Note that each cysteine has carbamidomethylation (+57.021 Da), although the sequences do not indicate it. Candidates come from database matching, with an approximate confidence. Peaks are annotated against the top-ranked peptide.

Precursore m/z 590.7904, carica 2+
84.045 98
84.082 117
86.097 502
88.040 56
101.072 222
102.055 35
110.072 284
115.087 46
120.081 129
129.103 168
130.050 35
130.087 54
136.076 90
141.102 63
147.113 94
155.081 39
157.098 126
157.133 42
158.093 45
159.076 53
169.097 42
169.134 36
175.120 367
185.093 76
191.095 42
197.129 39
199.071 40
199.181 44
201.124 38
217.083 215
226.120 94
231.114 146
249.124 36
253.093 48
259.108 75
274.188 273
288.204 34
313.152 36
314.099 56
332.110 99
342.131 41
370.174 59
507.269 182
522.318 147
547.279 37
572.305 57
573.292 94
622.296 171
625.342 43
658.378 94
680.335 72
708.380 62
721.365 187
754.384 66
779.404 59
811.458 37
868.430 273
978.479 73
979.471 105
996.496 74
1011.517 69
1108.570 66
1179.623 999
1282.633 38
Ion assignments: 175.120 y1, 507.269 y4, 622.296 y5, 721.365 y6, 868.430 y7, 996.496 y8, 547.279 y9^2, 185.093 b2, 313.152 b3, 158.093 y1-NH3, 978.479 y8-H2O, 979.471 y8-NH3, 157.098 a2, 84.045 imm. Q-NH3, 88.040 imm. D, 101.072 imm. Q, 120.081 imm. F
Top hit: SPQFVDGQFR [confident]
Mods: none; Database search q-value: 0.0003; Stretches of unproven order: G7-F9

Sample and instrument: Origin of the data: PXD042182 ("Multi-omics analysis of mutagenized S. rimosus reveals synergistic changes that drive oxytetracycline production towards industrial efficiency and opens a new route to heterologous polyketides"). The sample under study is from Streptomyces rimosus subsp. rimosus. Conditions of this sample: material: cells. Proteins were digested with trypsin. Instrument | Q Exactive HF. Processing: isotope clusters collapsed and converted to charge 1; other peaks left as measured.